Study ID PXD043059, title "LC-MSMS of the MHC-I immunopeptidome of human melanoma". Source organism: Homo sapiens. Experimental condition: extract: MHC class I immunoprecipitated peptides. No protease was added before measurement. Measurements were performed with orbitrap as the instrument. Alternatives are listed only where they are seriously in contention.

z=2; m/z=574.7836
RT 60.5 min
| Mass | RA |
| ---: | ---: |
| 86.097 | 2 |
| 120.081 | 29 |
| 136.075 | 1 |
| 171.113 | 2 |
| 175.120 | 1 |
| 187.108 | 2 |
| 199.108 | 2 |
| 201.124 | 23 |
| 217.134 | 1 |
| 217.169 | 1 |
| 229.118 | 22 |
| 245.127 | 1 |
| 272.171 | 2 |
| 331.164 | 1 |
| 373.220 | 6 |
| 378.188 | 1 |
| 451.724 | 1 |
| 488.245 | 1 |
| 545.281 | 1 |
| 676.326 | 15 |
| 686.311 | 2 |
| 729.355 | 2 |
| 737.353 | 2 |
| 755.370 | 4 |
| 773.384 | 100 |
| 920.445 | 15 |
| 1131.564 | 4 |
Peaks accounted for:
86.097	Imm-L/I
120.081	Imm-F
171.113	internal-PT-CO
175.120	y1
199.108	internal-PT
201.124	a2
217.134	internal-FP-CO
229.118	b2
245.127	internal-FP
272.171	y2
373.220	y3
378.188	y7-H2O(2+)
451.724	y8-H2O(2+)
488.245	y4
676.326	y6
755.370	y7-H2O
773.384	y7
920.445	y8
Sequence: DLFPTSDTPR, confident
Elemental formula: C50H77N13O18
Bonds covered: 7 of 9
Source protein: RNA polymerase II-associated protein 3 (RPAP3, Q9H6T3)
Residues: 484-493
Organism: Homo sapiens
Observed mass: 1147.553 Da
Order taken from the database: D1-L2, T5-S6